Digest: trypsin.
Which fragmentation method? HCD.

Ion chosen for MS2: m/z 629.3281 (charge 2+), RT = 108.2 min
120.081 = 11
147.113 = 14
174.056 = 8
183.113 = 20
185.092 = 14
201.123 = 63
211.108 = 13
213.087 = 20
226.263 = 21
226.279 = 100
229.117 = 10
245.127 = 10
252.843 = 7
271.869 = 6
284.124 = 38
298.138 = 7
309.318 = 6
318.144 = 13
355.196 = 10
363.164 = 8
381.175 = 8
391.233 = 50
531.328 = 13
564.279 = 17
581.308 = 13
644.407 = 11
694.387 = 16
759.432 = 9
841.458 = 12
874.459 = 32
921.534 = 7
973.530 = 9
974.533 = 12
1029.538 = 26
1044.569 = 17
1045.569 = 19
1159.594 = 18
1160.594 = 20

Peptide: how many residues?
It has 10 residues.

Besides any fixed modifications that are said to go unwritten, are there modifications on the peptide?
Yes: oxidation to kynurenine on W7.

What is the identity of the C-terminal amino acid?
Lysine, written K.

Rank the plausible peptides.
EVSTFLW[Trp->Kynurenin]PFK (90%)

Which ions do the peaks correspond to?
m/z 147.11: y1
m/z 391.23: y3
m/z 581.31: y4
m/z 694.39: y5
m/z 841.46: y6
m/z 1029.54: y8
m/z 229.12: b2
m/z 564.28: y4-NH3
m/z 211.11: b2-H2O
m/z 298.14: b3-H2O
m/z 201.12: a2
m/z 120.08: imm. F

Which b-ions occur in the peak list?
b2.